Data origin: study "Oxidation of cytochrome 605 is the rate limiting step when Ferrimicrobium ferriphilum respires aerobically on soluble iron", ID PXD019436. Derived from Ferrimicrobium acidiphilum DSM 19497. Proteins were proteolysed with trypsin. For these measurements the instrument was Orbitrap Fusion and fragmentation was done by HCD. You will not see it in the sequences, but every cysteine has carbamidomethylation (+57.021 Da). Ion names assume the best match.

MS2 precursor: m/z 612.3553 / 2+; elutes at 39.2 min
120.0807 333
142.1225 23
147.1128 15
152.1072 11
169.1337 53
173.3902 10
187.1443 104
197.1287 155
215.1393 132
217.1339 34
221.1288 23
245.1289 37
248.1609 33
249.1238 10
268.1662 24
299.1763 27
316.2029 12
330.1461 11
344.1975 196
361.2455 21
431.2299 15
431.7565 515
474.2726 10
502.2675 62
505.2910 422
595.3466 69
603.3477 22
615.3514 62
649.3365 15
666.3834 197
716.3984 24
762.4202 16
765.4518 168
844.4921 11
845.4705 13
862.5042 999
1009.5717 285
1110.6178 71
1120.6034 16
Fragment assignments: 862.5042 [y8], 431.7565 [y8++], 505.2910 [y9++], 120.0807 [imm F], 1009.5717 [y9], 666.3834 [y6], 344.1975 [b3-H2O], 765.4518 [y7], 197.1287 [b2-H2O], 215.1393 [b2], 187.1443 [a2], 1110.6178 [y10], 595.3466 [y5], 502.2675 [internal PVAYA], 615.3514 [internal PVAYAI], 245.1289 [internal FP], 217.1339 [internal FP-CO], 248.1609 [y2], 268.1662 [internal PVA], 221.1288 [internal TF-CO], 603.3477 [precursor-H2O++], 361.2455 [y3], 147.1128 [y1], 431.2299 [internal PVAY], 844.4921 [y8-H2O], 249.1238 [internal TF]
Best hit: LTFPVAYAITK (firm, 99%)
PTMs: none
Mass error: -0.1 ppm
Bond coverage: 9 of 10
Protein: Multiple sugar-binding protein (msmE, A0A0D8FU92)
Measured neutral mass: 1222.696 Da
Cleavage: one end was not made by the enzyme
Order taken from the database: Y7-A8